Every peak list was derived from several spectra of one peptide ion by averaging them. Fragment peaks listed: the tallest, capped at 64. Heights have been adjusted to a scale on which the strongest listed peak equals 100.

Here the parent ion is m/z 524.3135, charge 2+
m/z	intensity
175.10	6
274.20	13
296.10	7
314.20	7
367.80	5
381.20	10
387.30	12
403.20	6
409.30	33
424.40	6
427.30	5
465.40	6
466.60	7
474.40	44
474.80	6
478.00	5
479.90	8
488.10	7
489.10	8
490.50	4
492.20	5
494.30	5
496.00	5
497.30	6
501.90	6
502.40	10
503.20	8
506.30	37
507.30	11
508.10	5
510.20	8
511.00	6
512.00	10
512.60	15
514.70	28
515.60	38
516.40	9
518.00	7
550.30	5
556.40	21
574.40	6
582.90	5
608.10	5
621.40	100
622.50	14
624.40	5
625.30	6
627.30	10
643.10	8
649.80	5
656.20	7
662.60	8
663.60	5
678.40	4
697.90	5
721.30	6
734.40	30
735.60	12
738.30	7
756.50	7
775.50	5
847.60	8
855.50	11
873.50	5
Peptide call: EAIIFSLVR
Certainty: 99%
Formula: C49H82N12O13
Share of listed intensity explained: 52%
Species: Schizosaccharomyces pombe
Fragment matches: y5 = 621.40; y4 = 474.40; parent-H2O++ = 515.60; b4-H2O = 409.30; y6 = 734.40; b5-H2O = 556.40; y5 M+1 = 622.50; y2 = 274.20; y3 = 387.30; y6 M+1 = 735.60; b8-H2O = 855.50; y7 = 847.60; b3-H2O = 296.10; b3 = 314.20; b7-H2O = 756.50; y1 = 175.10; b5 = 574.40; y6++ = 367.80; b4 = 427.30; b8 = 873.50

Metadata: This one is from Schizosaccharomyces pombe. Dissociation method: CID. Low-resolution MS/MS; allow 0.5 m/z on fragment masses.